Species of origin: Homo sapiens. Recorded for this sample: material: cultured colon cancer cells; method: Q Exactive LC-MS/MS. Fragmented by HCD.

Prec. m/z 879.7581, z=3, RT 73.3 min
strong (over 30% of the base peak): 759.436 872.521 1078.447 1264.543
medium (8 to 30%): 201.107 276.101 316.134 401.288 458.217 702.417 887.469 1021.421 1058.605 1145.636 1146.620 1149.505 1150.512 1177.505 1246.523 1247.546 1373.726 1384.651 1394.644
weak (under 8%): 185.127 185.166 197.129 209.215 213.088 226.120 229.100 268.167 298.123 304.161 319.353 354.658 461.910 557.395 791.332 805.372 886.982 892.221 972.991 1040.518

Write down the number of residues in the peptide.
Its length is 23 residues.

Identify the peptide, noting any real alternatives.
#1 RWDNNYGDGVSPMSWIGSVDILR: 99%

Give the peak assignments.
401.288 (y3); 702.417 (y6); 759.436 (y7); 872.521 (y8); 1058.605 (y9); 1145.636 (y10); 1373.726 (y12); 458.217 (b3); 1021.421 (b8); 1078.447 (b9); 1177.505 (b10); 1264.543 (b11); 1246.523 (b11-H2O); 1149.505 (a10); 201.107 (int. PM-CO); 229.100 (int. PM); 298.123 (int. SPM-H2O); 316.134 (int. SPM); 1150.512 (a10 13C)

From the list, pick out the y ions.
y3, y6, y7, y8, y9, y10 and y12.

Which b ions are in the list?
b3, b8, b9, b10 and b11.

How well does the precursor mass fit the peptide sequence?
Error in ppm: +3.1 (calculated m/z 879.7553).

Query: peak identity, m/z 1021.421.
It is b8 at m/z 1021.421: the first 8 residues (RWDNNYGD), charge 1+.